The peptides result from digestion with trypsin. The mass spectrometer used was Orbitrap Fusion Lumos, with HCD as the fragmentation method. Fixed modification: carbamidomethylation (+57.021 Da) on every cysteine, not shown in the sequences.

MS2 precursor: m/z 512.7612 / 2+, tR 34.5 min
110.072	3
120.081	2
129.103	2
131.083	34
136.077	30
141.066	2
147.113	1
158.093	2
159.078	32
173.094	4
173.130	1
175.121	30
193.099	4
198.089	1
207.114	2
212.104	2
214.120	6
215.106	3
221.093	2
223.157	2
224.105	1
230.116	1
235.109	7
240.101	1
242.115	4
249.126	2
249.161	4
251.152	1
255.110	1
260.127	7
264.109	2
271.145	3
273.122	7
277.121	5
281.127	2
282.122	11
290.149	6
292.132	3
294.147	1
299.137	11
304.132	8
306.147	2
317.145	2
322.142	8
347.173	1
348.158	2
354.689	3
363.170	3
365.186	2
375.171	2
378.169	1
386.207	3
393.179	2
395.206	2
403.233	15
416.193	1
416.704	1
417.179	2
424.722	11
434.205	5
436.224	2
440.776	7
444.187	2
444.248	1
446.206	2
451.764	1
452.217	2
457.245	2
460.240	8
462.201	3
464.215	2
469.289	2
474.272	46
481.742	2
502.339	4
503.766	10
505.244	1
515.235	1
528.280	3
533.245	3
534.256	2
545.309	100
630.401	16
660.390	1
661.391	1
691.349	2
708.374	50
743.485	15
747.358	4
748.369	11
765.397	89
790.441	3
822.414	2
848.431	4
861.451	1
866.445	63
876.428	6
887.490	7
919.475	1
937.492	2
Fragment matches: 131.083 [a2]; 136.077 [immonium Y]; 141.066 [b2-H2O]; 158.093 [y1-NH3]; 159.078 [b2]; 173.094 [internal-AT]; 175.121 [y1]; 193.099 [internal-GY-CO]; 207.114 [internal-YA-CO]; 212.104 [internal-ATG-H2O]; 221.093 [internal-GY]; 230.116 [internal-ATG]; 235.109 [internal-YA]; 242.115 [b3-H2O]; 260.127 [b3]; 273.122 [y2-NH3]; 290.149 [y2]; 292.132 [internal-GYA]; 299.137 [b4-H2O]; 304.132 [internal-TGY-H2O]; 306.147 [internal-YAA]; 317.145 [b4]; 322.142 [internal-TGY]; 354.689 [y6^2]; 363.170 [internal-GYAA]; 386.207 [y3-NH3]; 393.179 [internal-ATGY]; 403.233 [y3]; 424.722 [y8-H2O^2]; 457.245 [y4-NH3]; 460.240 [y9-H2O^2]; 462.201 [b5-H2O]; 474.272 [y4]; 528.280 [y5-NH3]; 533.245 [b6-H2O]; 545.309 [y5]; 691.349 [y6-NH3]; 708.374 [y6]; 748.369 [y7-NH3]; 765.397 [y7]; 848.431 [y8-H2O]; 866.445 [y8]; 919.475 [y9-H2O]
Call: SATGYAAIDR, 99%
Theoretical neutral mass: 1023.4985 Da
Bond coverage: 8 of 9
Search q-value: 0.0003
Observed mass: 1023.508 Da